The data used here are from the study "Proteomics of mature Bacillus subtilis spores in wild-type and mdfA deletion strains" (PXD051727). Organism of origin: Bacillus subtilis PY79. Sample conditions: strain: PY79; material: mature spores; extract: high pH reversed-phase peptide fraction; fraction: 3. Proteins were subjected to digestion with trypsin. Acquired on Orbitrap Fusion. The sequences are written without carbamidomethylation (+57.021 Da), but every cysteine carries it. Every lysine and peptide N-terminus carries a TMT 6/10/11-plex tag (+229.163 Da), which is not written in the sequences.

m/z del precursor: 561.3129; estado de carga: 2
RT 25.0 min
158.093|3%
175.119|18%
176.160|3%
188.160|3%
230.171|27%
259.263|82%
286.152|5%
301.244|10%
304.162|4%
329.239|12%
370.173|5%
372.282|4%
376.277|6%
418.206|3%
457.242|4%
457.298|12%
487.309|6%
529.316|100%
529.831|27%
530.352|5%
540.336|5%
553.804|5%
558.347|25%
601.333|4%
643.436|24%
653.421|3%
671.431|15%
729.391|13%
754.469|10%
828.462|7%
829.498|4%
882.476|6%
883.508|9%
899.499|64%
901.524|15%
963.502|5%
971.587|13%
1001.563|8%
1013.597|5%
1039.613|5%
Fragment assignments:
* 175.12 = y1 +R
* 304.16 = y2 +E
* 329.24 = b1 +V
* 457.30 = b2 +Q
* 558.35 = b3 +T
* 671.43 = b4 +I
* 158.09 = y1-NH3
* 286.15 = y2-H2O
* 601.33 = y5-CH4SO
* 729.39 = y6-CH4SO
* 540.34 = b3-H2O
* 653.42 = b4-H2O
* 754.47 = b5-CH4SO
* 883.51 = b6-CH4SO
* 301.24 = a1
* 530.35 = a3
* 643.44 = a4
* 529.32 = parent-CH4SO++
* 230.17 = intact tag
Candidate: VQTIM(ox)ER
ID confidence: 99%
Calculated monoisotopic mass: 1120.6113 Da
Intensity explained: 52%
Measured neutral mass: 1120.611 Da
Residues the ladder does not order: none